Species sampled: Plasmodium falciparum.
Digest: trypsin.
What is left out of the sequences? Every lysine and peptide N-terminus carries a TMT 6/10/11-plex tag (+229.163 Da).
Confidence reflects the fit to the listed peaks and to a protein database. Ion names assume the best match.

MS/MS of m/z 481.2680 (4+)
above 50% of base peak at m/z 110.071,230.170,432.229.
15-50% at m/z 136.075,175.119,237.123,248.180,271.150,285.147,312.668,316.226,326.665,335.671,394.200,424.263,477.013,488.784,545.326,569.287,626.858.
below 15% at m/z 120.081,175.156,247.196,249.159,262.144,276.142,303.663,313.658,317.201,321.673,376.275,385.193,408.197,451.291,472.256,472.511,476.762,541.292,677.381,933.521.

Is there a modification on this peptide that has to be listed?
No, there is none to report.

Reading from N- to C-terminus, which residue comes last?
R, that is, arginine.

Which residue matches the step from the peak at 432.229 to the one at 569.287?
For a gap of 137.058, the match is histidine (H), with residue mass 137.059.

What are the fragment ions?
175.12 = y1, 316.23 = y3++, 424.26 = y5++, 488.78 = y6++, 545.33 = y7++, 626.86 = y8++, 677.38 = y9++, 317.20 = b1, 432.23 = b2, 569.29 = b3, 285.15 = b3++, 335.67 = b4++, 276.14 = b3-H2O++, 326.67 = b4-H2O++, 408.20 = b5-H2O++, 541.29 = a3, 476.76 = prec-H2O++++, 477.01 = prec-NH3++++, 110.07 = imm. H, 136.08 = imm. Y, 230.17 = whole tag

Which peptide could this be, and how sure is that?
{"SDHTYIETDKVR": "99%"}